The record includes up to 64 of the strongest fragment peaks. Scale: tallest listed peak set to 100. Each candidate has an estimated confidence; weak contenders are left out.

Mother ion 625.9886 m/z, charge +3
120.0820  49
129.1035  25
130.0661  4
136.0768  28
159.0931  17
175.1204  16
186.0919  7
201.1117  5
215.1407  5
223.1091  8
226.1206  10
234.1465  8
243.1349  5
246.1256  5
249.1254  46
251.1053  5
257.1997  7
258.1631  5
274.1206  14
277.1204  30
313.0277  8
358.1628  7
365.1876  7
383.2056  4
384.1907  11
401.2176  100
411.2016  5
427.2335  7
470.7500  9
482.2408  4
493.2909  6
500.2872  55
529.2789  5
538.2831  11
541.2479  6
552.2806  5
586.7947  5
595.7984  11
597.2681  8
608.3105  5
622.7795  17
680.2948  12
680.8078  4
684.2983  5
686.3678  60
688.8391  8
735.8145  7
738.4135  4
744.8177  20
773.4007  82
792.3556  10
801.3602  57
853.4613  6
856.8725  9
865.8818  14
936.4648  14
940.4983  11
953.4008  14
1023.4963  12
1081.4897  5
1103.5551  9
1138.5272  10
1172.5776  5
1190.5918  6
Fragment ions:
175.1204 → y(1)
401.2176 → y(3)
201.1117 → y(3)++
500.2872 → y(4)
686.3678 → y(5)
773.4007 → y(6)
936.4648 → y(7)
1023.4963 → y(8)
1138.5272 → y(9)
257.1997 → b(2)
129.1035 → b(2)++
853.4613 → b(8)
427.2335 → b(8)++
940.4983 → b(9)
470.7500 → b(9)++
1103.5551 → b(10)
552.2806 → b(10)++
1190.5918 → b(11)
595.7984 → b(11)++
688.8391 → b(12)++
383.2056 → y(3)-H2O
384.1907 → y(3)-NH3
1172.5776 → b(11)-H2O
586.7947 → b(11)-H2O++
223.1091 → internal SY-CO
226.1206 → internal PQ
246.1256 → internal SW-CO
251.1053 → internal SY
274.1206 → internal SW
411.2016 → internal PQNA
482.2408 → internal PQNAA
597.2681 → internal PQNAAD
136.0768 → Imm-Y
159.0931 → Imm-W
Top hit: KKPQNAADSYSWVPER
Probability correct: 0.99
Elemental formula: C83H126N24O26
Precursor error: +8.8 ppm
Protein match: Complement component C1q receptor (CD93, Q9NPY3)
Organism: Homo sapiens
Order not shown by the fragments: P3-A7, P14-E15

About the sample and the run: The sample analysed here came from Homo sapiens. Fragment ions were generated by HCD.